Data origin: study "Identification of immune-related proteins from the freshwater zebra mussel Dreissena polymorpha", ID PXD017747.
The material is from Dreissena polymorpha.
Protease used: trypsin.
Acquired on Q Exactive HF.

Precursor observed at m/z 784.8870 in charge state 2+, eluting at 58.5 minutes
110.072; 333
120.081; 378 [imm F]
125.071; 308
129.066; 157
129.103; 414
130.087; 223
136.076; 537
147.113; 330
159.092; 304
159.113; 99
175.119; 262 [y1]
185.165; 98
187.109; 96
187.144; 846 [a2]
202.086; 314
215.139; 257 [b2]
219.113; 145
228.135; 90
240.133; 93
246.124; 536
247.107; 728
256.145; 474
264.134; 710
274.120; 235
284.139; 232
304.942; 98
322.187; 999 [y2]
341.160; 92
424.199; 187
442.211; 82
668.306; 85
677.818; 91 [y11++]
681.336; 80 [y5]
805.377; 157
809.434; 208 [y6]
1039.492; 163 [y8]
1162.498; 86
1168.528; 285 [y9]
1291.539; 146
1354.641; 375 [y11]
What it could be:
* TISVEDDKIMDFR | almost certain, 99%
Formula: C67H109N17O24S
Intensity explained: 35%
Cleavages seen: 7 of 12